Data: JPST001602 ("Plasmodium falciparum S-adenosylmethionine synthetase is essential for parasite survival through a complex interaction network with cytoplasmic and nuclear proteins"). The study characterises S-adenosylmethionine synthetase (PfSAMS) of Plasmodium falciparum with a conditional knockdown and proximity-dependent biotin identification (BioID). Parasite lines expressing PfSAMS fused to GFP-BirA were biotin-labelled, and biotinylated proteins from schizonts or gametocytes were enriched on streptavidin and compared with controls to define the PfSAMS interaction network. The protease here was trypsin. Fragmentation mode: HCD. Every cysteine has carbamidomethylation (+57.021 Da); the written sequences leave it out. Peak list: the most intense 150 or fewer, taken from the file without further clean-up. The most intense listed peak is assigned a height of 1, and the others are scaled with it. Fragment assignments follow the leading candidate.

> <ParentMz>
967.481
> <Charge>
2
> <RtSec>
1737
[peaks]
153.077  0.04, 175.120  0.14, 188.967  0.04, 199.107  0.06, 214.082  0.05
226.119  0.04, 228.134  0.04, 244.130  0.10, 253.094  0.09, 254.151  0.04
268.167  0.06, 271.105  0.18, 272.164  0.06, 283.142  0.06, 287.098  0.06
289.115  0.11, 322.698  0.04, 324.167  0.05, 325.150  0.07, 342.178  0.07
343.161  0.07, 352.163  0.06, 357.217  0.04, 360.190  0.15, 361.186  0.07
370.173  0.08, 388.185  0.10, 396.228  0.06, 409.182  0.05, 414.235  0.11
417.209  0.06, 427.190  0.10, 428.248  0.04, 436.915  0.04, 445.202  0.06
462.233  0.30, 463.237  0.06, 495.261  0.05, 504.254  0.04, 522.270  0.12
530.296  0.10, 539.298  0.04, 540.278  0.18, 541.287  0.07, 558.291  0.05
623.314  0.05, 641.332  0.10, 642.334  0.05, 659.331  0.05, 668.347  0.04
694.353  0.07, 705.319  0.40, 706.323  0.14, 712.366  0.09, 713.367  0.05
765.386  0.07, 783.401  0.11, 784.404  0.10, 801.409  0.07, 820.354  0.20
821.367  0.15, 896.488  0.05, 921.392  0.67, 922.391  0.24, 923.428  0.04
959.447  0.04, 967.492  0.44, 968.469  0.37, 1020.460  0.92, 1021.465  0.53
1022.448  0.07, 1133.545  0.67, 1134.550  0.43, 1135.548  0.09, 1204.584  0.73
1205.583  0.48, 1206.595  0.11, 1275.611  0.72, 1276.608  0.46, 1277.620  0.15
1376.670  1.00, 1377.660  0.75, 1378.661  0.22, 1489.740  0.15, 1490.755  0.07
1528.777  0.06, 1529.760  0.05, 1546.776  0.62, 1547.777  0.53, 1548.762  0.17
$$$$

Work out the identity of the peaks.
175.120 [y1] | 361.186 [y3] | 462.233 [y4] | 705.319 [y6] | 820.354 [y7] | 921.392 [y8] | 1020.460 [y9] | 1133.545 [y10] | 1204.584 [y11] | 1275.611 [y12] | 1376.670 [y13] | 1489.740 [y14] | 1546.776 [y15] | 289.115 [b4] | 388.185 [b5] | 445.202 [b6] | 558.291 [b7] | 659.331 [b8] | 801.409 [b10] | 1528.777 [y15-H2O] | 1529.760 [y15-NH3] | 765.386 [y15-NH3²⁺] | 214.082 [b3-H2O] | 271.105 [b4-H2O] | 370.173 [b5-H2O] | 427.190 [b6-H2O] | 540.278 [b7-H2O] | 641.332 [b8-H2O] | 712.366 [b9-H2O] | 783.401 [b10-H2O] | 896.488 [b11-H2O] | 360.190 [a5] | 417.209 [a6] | 530.296 [a7] | 226.119 [int(SGV-H2O)] | 244.130 [int(SGV)] | 254.151 [int(GLT-H2O)] | 272.164 [int(GLT)] | 357.217 [int(LTAA)] | 463.237 [y4 M+1] | 642.334 [b8-H2O M+1] | 706.323 [y6 M+1] | 713.367 [b9-H2O M+1] | 784.404 [b10-H2O M+1] | 922.391 [y8 M+1] | 1021.465 [y9 M+1] | 1134.550 [y10 M+1] | 1135.548 [y10 M+2] | 1205.583 [y11 M+1] | 1206.595 [y11 M+2] | 1276.608 [y12 M+1] | 1277.620 [y12 M+2] | 1490.755 [y14 M+1] | 1547.777 [y15 M+1]

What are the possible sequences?
* GSSGVGLTAAIVTDQDTGER (99%)

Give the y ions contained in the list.
y1, y3, y4, y6, y7, y8, y9, y10, y11, y12, y13, y14 and y15.